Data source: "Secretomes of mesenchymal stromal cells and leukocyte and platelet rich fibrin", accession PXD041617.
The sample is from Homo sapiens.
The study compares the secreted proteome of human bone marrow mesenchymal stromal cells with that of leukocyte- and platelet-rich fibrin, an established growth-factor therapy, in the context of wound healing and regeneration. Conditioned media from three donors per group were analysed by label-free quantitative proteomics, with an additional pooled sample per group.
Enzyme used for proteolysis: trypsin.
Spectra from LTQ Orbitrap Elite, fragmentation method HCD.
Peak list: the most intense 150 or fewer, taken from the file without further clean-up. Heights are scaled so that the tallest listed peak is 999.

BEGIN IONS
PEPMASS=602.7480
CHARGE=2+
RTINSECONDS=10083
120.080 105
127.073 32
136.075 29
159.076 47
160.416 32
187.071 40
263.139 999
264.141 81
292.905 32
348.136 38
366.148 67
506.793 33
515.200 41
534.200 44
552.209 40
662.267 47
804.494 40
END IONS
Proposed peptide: DAMQSFMMPF [doubtful, 35%]
Peak annotations:
120.080  F immonium
159.076  a2
187.071  b2
263.139  y2
264.141  y2 M+1
348.136  internal SFM-H2O
366.148  internal SFM
515.200  b5-H2O
662.267  b6-H2O